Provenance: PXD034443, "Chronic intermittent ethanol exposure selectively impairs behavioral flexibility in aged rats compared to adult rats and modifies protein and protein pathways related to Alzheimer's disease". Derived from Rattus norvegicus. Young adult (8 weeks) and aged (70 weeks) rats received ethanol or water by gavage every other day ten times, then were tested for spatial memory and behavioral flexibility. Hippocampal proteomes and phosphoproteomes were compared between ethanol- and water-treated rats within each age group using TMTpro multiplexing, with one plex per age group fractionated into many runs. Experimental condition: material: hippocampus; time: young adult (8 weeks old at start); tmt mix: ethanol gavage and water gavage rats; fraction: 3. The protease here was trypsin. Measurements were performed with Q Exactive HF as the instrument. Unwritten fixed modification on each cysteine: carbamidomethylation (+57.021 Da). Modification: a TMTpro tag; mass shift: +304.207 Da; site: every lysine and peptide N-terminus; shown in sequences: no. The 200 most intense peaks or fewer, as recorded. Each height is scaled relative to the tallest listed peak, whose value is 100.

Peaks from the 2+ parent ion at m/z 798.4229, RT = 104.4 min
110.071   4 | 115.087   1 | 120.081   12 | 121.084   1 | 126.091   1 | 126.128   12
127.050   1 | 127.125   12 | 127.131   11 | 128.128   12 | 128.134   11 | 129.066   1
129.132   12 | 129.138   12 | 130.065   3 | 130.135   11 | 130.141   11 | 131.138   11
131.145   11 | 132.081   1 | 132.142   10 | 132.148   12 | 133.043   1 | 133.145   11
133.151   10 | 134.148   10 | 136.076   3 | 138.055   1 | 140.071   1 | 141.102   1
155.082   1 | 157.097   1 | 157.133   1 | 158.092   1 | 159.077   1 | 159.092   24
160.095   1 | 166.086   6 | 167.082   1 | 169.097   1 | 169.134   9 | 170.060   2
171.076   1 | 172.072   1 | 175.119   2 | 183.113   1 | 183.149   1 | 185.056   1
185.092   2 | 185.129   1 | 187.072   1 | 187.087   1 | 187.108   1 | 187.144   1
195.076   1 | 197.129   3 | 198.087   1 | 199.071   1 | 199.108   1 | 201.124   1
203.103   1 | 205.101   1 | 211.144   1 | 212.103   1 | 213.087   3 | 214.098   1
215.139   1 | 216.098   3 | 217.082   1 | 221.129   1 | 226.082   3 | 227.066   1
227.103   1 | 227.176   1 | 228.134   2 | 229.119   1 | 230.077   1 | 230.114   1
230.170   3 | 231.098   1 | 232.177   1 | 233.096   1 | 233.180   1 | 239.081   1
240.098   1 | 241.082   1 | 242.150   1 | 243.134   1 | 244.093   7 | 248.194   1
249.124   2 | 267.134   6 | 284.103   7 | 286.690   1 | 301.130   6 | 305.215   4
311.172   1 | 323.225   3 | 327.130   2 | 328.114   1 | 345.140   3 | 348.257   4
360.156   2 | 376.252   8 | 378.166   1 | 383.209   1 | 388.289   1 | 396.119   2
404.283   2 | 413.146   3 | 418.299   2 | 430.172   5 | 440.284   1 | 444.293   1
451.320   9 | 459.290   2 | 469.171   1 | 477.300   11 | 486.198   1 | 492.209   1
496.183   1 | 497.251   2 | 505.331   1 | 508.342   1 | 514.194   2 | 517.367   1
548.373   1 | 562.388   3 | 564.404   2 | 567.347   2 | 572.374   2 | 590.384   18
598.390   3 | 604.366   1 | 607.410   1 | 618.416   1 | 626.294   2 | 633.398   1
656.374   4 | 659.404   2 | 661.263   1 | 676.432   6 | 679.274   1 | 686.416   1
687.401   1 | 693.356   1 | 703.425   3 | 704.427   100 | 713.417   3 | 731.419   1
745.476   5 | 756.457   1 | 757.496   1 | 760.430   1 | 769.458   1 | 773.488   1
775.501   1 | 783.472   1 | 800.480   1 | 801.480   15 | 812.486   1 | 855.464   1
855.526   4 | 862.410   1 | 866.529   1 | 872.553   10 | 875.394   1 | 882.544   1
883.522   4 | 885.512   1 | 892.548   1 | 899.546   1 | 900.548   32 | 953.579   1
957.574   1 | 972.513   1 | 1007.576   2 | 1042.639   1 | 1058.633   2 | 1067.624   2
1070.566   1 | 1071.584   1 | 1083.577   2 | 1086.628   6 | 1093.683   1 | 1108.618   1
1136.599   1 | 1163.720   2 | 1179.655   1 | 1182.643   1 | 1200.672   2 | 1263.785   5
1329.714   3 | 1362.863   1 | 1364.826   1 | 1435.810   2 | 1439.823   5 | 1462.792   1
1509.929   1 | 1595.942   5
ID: ATLNPVWNETF, probability 99%
Mods: only the fixed ones
Intensity explained: 75%
Bonds covered: 10 of 10
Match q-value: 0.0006
Protein's organism: Rattus norvegicus
Observed mass: 1594.831 Da
Specificity: one end was not made by the enzyme
Explained peaks:
ion	m/z
F immonium	120.081
F immonium iso1	121.084
reporter ion	126.128
reporter ion	127.125
reporter ion	127.131
reporter ion	128.128
reporter ion	128.134
reporter ion	129.132
reporter ion	129.138
reporter ion	130.135
reporter ion	130.141
reporter ion	131.138
reporter ion	131.145
reporter ion	132.142
reporter ion	132.148
reporter ion	133.145
reporter ion	133.151
reporter ion	134.148
W immonium	159.092
W immonium iso1	160.095
y1	166.086
internal PV-28	169.134
internal TL-28	187.144
internal PV	197.129
internal ET-28	203.103
internal NP	212.103
internal ET-18	213.087
internal TL	215.139
internal NE-28	216.098
internal NE-18	226.082
internal LN	228.134
internal ET	231.098
internal NE	244.093
y2-18	249.124
y2	267.134
internal WN	301.130
tag ion	305.215
internal NPV	311.172
internal NET-18	327.130
internal NET	345.140
a1	348.257
b1	376.252
y3-18	378.166
internal PVW	383.209
internal WNE	430.172
b2-18	459.290
b2	477.300
y4-18	492.209
internal NPVW	497.251
a3	562.388
b3-18	572.374
b3	590.384
internal PVWNE	626.294
a4	676.432
y5-17	679.274
b4-18	686.416
b4-17	687.401
b4	704.427
a5	773.488
b5-18	783.472
b5	801.480
a6	872.553
y7-17	875.394
b6-18	882.544
b6-17	883.522
b6	900.548
a7	1058.633
b7	1086.628
b8	1200.672
b9	1329.714